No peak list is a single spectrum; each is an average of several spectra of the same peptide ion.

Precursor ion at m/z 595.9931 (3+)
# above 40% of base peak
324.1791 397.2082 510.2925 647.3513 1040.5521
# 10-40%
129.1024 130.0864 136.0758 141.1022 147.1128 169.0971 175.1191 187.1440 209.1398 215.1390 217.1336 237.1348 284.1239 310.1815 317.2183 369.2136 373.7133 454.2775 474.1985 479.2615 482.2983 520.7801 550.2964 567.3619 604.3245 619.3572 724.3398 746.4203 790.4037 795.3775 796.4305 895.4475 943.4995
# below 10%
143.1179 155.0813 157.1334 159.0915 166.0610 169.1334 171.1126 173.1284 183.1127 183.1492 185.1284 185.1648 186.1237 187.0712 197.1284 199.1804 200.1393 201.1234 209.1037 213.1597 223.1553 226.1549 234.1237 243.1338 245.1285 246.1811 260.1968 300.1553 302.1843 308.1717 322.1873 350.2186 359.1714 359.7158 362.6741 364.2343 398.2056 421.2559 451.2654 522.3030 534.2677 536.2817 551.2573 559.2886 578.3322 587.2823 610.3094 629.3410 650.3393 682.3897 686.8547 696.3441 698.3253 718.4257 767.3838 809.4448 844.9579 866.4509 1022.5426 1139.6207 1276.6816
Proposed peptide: PADIIHVPFNDLHAVK
Match confidence: very high, 99%
Alternatives: n/a
Monoisotopic mass: 1784.9574 Da
Intensity explained: 76%
From protein: Acetylornithine/succinyldiaminopimelate aminotransferase (argD, P18335)
Species: Escherichia coli
Order not shown by the fragments: none
Fragment annotation: 147.11 y1, 246.18 y2, 317.22 y3, 454.28 y4, 567.36 y5, 682.39 y6, 796.43 y7, 943.50 y8, 1040.55 y9, 520.78 y9^2, 1139.62 y10, 1276.68 y11, 809.44 y14^2, 844.96 y15^2, 169.10 b2, 284.12 b3, 397.21 b4, 510.29 b5, 647.35 b6, 324.18 b6^2, 746.42 b7, 373.71 b7^2, 610.31 b11^2, 129.10 y1-18, 130.09 y1-17, 1022.54 y9-18, 629.34 b6-18, 141.10 a2, 369.21 a4, 482.30 a5, 619.36 a6, 718.43 a7, 143.12 internal AV-28, 169.13 internal VP-28, 171.11 internal AV, 187.07 internal AD, 197.13 internal VP, 209.10 internal HA, 209.14 internal HV-28, 217.13 internal PF-28, 237.13 internal HV, 245.13 internal PF, 300.16 internal ADI, 308.17 internal HAV, 322.19 internal LHA, 350.22 internal IHV, 359.17 internal PFN, 364.23 internal IIH, 421.26 internal LHAV, 474.20 internal PFND, 479.26 internal DIIH, 587.28 internal PFNDL, 724.34 internal PFNDLH, 398.21 b4 iso1

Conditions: The material is from Escherichia coli. Precursors were fragmented using HCD.